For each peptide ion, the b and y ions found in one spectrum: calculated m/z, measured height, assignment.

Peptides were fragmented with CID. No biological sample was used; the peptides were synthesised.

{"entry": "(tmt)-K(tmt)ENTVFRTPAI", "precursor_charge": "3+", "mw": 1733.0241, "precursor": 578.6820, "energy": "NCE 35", "peakList": [[294.218, 1666, "b1 2+"], [300.192, 2083, "y3"], [358.739, 6249, "b2 2+"], [401.239, 2500, "y4"], [402.242, 1250, "y7 2+"], [415.760, 4581, "b3 2+"], [452.766, 5000, "y8 2+"], [466.284, 7498, "b4 2+"], [515.818, 10000, "b5 2+"], [557.341, 2083, "y5"], [589.353, 3749, "b6 2+"], [667.403, 3333, "b7 2+"], [704.409, 6665, "y6"], [717.927, 833, "b8 2+"], [766.453, 2083, "b9 2+"], [801.972, 1666, "b10 2+"], [803.477, 3749, "y7"], [904.525, 2500, "y8"], [1018.568, 3333, "y9"], [1147.611, 833, "y10"]]}

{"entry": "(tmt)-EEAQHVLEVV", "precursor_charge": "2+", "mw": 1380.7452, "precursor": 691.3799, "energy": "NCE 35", "peakList": [[412.709, 1400, "b5 2+"], [459.281, 100, "y4"], [462.243, 1400, "b6 2+"], [488.255, 100, "b2"], [518.785, 1200, "b7 2+"], [558.350, 100, "y5"], [559.292, 100, "b3"], [583.306, 10000, "b8 2+"], [632.840, 8101, "b9 2+"], [824.410, 400, "b5"], [923.478, 700, "b6"], [1036.562, 200, "b7"]]}

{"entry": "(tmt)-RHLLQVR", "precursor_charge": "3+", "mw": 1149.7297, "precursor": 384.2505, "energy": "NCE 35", "peakList": [[175.119, 6665, "y1"], [193.639, 1282, "b1 2+"], [201.627, 1794, "y3 2+"], [258.169, 513, "y4 2+"], [262.169, 4358, "b2 2+"], [274.187, 1025, "y2"], [314.711, 2307, "y5 2+"], [318.711, 2820, "b3 2+"], [386.271, 256, "b1"], [402.246, 3845, "y3"], [439.282, 10000, "b5 2+"], [488.816, 8462, "b6 2+"], [515.330, 6411, "y4"], [523.330, 513, "b2"], [628.414, 1794, "y5"], [765.473, 513, "y6"]]}

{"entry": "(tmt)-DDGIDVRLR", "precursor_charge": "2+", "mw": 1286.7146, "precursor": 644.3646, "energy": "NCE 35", "peakList": [[272.190, 400, "y4 2+"], [288.203, 300, "y2"], [345.197, 2700, "b1"], [414.756, 900, "y7 2+"], [444.304, 200, "y3"], [460.224, 5498, "b2"], [472.270, 1100, "y8 2+"], [500.767, 500, "b7 2+"], [517.246, 300, "b3"], [543.373, 7500, "y4"], [557.309, 2100, "b8 2+"], [630.330, 500, "b4"], [658.399, 300, "y5"], [745.357, 10000, "b5"], [771.484, 100, "y6"], [828.505, 3999, "y7"], [844.425, 300, "b6"], [943.532, 1801, "y8"], [1000.526, 200, "b7"], [1113.610, 700, "b8"]]}